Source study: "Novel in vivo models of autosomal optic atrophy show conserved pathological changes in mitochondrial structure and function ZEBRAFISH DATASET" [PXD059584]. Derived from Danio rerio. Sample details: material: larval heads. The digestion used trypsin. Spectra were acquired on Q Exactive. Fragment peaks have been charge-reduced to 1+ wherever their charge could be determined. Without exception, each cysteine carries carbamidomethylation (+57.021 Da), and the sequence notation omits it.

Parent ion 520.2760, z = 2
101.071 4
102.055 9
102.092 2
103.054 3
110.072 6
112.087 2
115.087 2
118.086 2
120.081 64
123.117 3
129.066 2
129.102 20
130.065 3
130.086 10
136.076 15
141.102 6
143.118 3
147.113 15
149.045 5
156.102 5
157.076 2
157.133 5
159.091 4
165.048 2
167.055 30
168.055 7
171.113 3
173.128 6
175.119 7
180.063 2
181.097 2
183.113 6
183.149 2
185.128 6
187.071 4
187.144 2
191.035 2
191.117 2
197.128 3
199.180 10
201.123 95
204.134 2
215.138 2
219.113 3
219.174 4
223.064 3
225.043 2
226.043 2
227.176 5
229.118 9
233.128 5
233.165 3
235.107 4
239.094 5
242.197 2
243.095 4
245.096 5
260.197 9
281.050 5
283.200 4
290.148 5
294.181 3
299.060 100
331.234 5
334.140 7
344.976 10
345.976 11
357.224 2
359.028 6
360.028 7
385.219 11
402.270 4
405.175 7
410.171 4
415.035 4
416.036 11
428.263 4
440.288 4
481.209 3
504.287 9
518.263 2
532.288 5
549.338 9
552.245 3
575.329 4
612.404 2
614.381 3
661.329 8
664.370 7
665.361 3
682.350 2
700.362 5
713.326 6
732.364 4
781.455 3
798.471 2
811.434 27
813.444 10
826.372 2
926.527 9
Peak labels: 147.11 [y1], 260.20 [y2], 331.23 [y3], 402.27 [y4], 549.34 [y5], 664.37 [y6], 811.43 [y7], 229.12 [b2], 129.10 [y1-18], 130.09 [y1-17], 201.12 [a2], 290.15 [int FAA], 334.14 [int DFA], 405.18 [int DFAA], 410.17 [int FDF], 481.21 [int FDFA], 120.08 [Imm-F]
Proposed sequence: DIFDFAALK [very strong, 99%]
Molecular formula: C50H74N10O14
Mass error: -1.1 ppm
Bonds covered: 7 of 8
Observed mass: 1038.537 Da